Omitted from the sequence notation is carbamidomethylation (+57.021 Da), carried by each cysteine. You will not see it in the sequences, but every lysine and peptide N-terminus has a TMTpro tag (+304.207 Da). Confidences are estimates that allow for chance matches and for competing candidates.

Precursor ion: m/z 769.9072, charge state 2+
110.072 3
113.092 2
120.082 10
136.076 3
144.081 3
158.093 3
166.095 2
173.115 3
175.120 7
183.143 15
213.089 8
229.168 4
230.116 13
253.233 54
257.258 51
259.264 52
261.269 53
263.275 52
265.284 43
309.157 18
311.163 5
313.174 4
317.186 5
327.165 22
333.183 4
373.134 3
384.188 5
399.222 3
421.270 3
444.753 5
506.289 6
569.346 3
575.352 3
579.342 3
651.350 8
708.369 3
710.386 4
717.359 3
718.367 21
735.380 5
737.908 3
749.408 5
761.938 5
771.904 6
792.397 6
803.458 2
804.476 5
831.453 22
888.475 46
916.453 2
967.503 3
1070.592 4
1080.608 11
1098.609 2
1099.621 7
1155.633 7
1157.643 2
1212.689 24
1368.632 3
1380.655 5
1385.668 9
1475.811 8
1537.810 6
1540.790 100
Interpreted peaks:
230.116	y2 +PN
327.165	y3 +P
384.188	y4 +G
651.350	y7 +PIG
708.369	y8 +G
506.289	b2 +NS
718.367	b4 +PD
831.453	b5 +L
888.475	b6 +G
1098.609	b8 +PI
1155.633	b9 +G
213.089	y2-NH3
309.157	y3-H2O
1080.608	b8-H2O
575.352	a3
803.458	a5
Possible peptides: {"NSPDLGPIGGPPN": "99%"}
Monoisotopic mass: 1537.8061 Da | Precursor mass error: -4.1 ppm | Matched intensity: 24% | Neutral mass: 1537.800 Da

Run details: Origin (species): Cricetulus griseus. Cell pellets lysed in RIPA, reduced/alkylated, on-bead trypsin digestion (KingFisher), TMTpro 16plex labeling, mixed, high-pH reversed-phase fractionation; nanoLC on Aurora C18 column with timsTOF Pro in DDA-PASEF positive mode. The sample: run type: fraction series; strain: CHO-K1 GS; material: cells; extract: tryptic peptides, high pH reversed-phase fraction; fraction: fraction 2. The proteins underwent trypsin digestion. These spectra were measured on timsTOF Pro.